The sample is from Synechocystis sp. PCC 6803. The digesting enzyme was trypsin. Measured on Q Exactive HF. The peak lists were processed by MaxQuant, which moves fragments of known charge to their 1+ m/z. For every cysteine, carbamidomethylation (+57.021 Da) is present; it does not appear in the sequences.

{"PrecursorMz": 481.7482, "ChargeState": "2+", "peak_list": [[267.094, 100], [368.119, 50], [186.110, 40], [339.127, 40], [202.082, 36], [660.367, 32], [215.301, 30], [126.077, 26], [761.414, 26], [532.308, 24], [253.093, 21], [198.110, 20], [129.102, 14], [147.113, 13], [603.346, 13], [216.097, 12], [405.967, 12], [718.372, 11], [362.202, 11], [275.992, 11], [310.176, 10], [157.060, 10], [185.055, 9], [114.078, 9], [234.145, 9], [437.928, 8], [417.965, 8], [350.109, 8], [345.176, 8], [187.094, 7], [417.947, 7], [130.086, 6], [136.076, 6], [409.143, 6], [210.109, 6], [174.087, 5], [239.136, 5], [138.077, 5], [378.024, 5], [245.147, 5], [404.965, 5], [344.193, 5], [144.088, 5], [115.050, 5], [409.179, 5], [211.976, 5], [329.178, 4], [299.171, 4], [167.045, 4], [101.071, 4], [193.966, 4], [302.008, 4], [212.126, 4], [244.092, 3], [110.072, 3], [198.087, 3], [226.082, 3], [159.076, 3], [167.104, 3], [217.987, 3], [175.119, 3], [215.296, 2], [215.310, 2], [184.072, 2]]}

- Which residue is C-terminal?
  Lysine, symbol K.

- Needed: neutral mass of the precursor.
  It comes to 961.482 Da, via (m/z − 1.00728) × 2.

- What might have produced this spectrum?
  1. SNTGAGIQSK 99%

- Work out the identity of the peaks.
    202.082 b2
  660.367 y7
  761.414 y8
  532.308 y5
  129.102 y1-H2O
  147.113 y1
  603.346 y6
  362.202 y3
  185.055 b2-NH3
  234.145 y2
  345.176 y3-NH3
  130.086 y1-NH3
  174.087 a2
  344.193 y3-H2O
  299.171 internal GIQ
  101.071 immonium Q
  184.072 b2-H2O

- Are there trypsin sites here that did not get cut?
  Missed cleavages: none.

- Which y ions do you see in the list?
  y1, y2, y3, y5, y6, y7 and y8.

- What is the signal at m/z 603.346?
  The ion y6 accounts for m/z 603.346: the last 6 residues (AGIQSK), charge 1+.